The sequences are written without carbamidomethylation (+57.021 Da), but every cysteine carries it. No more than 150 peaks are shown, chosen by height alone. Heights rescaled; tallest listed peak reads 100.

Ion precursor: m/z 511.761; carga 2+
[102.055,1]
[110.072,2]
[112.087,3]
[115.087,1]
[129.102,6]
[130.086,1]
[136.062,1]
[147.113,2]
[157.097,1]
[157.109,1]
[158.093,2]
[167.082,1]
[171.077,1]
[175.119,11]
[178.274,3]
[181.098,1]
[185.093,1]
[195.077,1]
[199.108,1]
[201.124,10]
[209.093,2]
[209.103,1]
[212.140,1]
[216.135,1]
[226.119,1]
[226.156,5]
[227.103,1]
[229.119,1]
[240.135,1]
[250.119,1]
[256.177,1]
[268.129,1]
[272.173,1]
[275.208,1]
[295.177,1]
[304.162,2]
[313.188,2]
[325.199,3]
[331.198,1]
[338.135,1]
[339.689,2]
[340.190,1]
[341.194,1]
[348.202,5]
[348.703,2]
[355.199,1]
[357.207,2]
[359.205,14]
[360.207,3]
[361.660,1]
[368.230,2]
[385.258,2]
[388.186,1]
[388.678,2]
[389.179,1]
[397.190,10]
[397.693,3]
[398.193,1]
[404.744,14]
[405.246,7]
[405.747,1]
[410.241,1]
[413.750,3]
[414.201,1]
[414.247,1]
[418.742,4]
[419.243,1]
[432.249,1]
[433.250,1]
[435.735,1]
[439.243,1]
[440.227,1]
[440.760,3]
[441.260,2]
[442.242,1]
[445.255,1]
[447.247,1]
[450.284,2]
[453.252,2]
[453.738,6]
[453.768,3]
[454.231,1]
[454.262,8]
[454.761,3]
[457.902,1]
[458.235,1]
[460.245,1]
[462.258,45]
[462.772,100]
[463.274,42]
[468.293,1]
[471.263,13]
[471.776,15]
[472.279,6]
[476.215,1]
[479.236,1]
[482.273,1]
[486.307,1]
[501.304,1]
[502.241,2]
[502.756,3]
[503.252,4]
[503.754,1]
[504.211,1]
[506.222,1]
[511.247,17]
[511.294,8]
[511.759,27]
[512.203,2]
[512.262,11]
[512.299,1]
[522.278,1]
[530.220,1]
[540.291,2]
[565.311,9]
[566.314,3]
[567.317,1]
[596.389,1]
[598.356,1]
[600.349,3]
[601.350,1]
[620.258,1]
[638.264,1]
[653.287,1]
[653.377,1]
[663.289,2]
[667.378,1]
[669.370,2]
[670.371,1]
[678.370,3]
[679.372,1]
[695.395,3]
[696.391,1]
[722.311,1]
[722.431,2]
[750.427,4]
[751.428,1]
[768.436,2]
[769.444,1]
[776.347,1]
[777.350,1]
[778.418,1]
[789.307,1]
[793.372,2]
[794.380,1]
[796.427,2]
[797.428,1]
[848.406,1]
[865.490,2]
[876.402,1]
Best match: RKEGS(+79.97)LPR
Reliability: very strong
Modified residues: phosphorylation on S5
Elemental formula: C39H72N15O15P
Calculated mass: 1021.5070 Da
Intensity explained: 43%
Backbone bonds with an ion: 4 of 7
Fragment assignments: 102.06 is imm E; 112.09 is imm R-NH3; 157.11 is y1-H2O; 158.09 is y1-NH3; 175.12 is y1; 272.17 is y2; 368.23 is y3-NH3; 385.26 is y3; 453.25 is b4-H2O; 454.23 is b4-NH3; 454.26 is y4-H3PO4; 462.77 is prec-H3PO4^2; 463.27 is prec-H3PO4^2 13C; 471.26 is b4; 502.76 is prec-H2O^2; 503.25 is prec-NH3^2; 503.75 is prec-NH3^2 13C; 511.76 is prec^2; 512.26 is prec^2 13C; 540.29 is b5-H3PO4; 620.26 is b5-H2O; 638.26 is b5; 653.38 is b6-H3PO4; 750.43 is b7-H3PO4; 751.43 is b7-H3PO4 13C; 768.44 is y7-H3PO4; 769.44 is y7-H3PO4 13C; 848.41 is b7

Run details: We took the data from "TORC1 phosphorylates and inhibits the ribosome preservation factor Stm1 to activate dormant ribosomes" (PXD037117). The study's record names Saccharomyces cerevisiae and Homo sapiens. Experimental condition: extract: phosphopeptides (Fe(III)-IMAC enrichment). Instrument of acquisition: Orbitrap Fusion Lumos.